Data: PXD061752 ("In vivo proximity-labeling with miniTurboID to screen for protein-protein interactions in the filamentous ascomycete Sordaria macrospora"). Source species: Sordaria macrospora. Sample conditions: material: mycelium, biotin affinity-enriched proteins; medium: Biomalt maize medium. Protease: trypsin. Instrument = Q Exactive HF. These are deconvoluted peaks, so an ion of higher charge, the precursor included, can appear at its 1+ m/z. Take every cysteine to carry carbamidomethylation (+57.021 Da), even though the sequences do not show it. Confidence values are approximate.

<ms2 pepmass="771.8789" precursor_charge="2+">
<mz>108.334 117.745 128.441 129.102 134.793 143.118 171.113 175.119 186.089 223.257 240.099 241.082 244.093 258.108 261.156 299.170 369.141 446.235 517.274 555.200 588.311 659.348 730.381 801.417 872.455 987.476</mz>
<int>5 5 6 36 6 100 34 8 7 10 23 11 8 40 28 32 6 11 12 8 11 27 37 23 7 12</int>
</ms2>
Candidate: GIQEQDAAAAAANANK, probability 0.99
Modified residues: none; Formula: C62H103N21O25; Precursor mass error: -0.1 ppm; Matched intensity: 87%; Observed mass: 1541.743 Da
Matched peaks:
  143.118 a2
  258.108 int. QE
  730.381 y8
  129.102 y1-H2O
  171.113 b2
  299.170 b3
  261.156 y2
  659.348 y7
  801.417 y9
  240.099 int. QE-H2O
  987.476 y11
  517.274 y5
  588.311 y6
  446.235 y4
  244.093 int. QD
  872.455 y10
  186.089 int. AN